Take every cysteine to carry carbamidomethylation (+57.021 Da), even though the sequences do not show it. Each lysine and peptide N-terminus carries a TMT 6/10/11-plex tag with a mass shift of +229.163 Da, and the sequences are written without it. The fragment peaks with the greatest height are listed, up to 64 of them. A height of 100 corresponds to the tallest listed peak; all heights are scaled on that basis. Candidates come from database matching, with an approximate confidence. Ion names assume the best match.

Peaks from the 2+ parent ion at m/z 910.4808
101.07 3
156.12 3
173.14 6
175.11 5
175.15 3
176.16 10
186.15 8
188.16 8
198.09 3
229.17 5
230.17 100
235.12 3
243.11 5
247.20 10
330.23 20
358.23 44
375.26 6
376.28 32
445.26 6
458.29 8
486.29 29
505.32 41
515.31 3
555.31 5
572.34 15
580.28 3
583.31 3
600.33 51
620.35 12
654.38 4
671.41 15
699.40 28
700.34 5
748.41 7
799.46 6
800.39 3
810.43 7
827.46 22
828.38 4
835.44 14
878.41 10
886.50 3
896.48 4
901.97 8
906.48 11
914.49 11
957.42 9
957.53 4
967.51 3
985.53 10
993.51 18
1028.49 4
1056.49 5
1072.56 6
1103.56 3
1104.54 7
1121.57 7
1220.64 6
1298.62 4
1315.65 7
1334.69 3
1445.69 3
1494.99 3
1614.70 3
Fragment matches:
- 376.28: y1 +K
- 505.32: y2 +E
- 620.35: y3 +D
- 748.41: y4 +Q
- 835.44: y5 +S
- 906.48: y6 +A
- 993.51: y7 +S
- 1121.57: y8 +Q
- 1220.64: y9 +V
- 1334.69: y10 +N
- 358.23: b1 +Q
- 486.29: b2 +Q
- 600.33: b3 +N
- 699.40: b4 +V
- 827.46: b5 +Q
- 914.49: b6 +S
- 985.53: b7 +A
- 1072.56: b8 +S
- 1315.65: b10 +QD
- 1103.56: y8-H2O
- 1104.54: y8-NH3
- 583.31: b3-NH3
- 810.43: b5-NH3
- 896.48: b6-H2O
- 967.51: b7-H2O
- 1298.62: b10-NH3
- 330.23: a1
- 458.29: a2
- 572.34: a3
- 671.41: a4
- 799.46: a5
- 886.50: a6
- 957.53: a7
- 901.97: p-NH3 2+
- 243.11: internal-QN
- 101.07: imm(Q)
- 230.17: tag ion
Possible peptides:
- QQNVQSASQDEK (prob. 0.99)
PTMs: only the fixed ones
Calculated monoisotopic mass: 1818.9477 Da
Intensity explained: 80%
Cleavages seen: 11 of 11
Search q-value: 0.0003
Organism: Homo sapiens
Precursor neutral mass: 1818.947 Da
Order not fixed by the main ion series: none

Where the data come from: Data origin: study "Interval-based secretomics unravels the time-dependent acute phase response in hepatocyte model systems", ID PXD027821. The sample material stems from Homo sapiens. Sample details: material: secretome (cell culture supernatant). Protein cleavage by trypsin. Source instrument: Q Exactive.